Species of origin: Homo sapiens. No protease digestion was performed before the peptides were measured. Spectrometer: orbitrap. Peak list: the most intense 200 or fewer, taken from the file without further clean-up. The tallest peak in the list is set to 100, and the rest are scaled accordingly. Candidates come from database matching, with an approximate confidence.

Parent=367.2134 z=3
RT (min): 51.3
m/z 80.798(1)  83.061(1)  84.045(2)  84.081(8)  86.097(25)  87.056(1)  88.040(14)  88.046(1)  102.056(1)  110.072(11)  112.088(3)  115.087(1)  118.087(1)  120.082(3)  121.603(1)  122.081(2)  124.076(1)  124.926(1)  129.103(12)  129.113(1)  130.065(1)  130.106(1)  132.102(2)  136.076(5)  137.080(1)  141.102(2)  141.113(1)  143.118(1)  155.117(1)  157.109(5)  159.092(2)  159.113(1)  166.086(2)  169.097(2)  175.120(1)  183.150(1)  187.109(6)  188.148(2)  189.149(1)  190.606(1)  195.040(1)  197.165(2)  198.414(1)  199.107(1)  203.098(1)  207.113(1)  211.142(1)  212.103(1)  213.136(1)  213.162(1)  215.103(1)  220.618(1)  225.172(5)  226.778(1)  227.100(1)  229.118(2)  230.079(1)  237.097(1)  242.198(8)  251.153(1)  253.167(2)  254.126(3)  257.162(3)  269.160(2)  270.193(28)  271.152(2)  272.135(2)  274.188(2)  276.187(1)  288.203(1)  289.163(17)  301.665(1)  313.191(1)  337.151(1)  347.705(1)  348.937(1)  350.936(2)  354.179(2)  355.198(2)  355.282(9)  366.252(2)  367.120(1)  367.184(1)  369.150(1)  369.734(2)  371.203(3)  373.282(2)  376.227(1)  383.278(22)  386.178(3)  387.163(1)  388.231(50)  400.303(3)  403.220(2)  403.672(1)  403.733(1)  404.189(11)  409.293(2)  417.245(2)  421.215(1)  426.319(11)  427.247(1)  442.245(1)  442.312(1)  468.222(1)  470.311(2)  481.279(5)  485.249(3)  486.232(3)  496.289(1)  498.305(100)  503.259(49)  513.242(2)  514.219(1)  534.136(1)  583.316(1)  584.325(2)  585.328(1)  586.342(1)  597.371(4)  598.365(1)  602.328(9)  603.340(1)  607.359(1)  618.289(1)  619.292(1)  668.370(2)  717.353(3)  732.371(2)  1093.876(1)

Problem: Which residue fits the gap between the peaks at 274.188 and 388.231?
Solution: The spacing comes out at 114.043. That corresponds to asparagine (N), residue mass 114.043.

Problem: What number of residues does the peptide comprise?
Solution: 9 residues.

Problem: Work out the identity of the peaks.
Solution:
118.087	y1
274.188	y2
388.231	y3
503.259	y4
602.328	y5
301.665	y5^2+
717.353	y6
270.193	b2
383.278	b3
498.305	b4
597.371	b5
257.162	y2-NH3
371.203	y3-NH3
485.249	y4-H2O
486.232	y4-NH3
253.167	b2-NH3
481.279	b4-NH3
129.113	a1
242.198	a2
355.282	a3
470.311	a4
187.109	internal DV-CO
215.103	internal DV
229.118	internal LD
230.079	internal DN
271.152	internal NR
386.178	internal DNR
86.097	Imm-L/I
87.056	Imm-N
88.040	Imm-D
112.088	Imm-R-NH3

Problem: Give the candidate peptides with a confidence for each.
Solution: RLLDVDNRV
Conf.: very strong, 99%
Other possibilities: n/a

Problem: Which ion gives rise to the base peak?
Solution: You are looking at b4 at m/z 498.305, which corresponds to the first 4 residues (RLLD), charge 1+.

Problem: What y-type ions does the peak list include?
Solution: y1, y2, y3, y4, y5 and y6.

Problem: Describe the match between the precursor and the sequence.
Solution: The error is +3.5 ppm relative to the theoretical m/z of 367.2121.